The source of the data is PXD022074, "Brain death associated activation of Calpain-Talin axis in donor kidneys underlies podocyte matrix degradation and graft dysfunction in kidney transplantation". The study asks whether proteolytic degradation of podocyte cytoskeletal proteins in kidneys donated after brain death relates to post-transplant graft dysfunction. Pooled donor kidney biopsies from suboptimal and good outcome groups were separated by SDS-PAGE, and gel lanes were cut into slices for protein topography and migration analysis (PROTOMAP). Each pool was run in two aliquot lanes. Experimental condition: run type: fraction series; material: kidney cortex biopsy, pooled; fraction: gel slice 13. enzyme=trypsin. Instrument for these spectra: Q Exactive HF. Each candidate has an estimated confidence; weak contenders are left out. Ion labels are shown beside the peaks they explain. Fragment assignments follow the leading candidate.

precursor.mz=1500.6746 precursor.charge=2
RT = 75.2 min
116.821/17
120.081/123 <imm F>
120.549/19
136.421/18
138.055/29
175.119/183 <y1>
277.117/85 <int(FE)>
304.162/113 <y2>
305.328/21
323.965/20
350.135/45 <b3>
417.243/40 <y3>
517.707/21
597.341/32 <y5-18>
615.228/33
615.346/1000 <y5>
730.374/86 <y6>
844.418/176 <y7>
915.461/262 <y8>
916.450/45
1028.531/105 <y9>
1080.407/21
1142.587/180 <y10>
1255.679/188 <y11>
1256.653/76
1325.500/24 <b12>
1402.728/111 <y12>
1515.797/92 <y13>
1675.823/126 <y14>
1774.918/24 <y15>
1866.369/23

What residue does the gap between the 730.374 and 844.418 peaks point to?
The spacing comes out at 114.044. That corresponds to asparagine (N), residue mass 114.043.

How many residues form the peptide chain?
Peptide length = 26 residues.

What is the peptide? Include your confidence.
  SDFEENGSMDNVC(cam)LFLNLANDPTIER (confidence 0.99)

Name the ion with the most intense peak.
At m/z 615.346 the ion is y5, which denotes the last 5 residues (PTIER), charge 1+.

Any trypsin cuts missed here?
No missed cleavages.

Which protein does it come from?
V-type proton ATPase subunit B, brain isoform (ATP6V1B2, P21281), residues 246 to 271.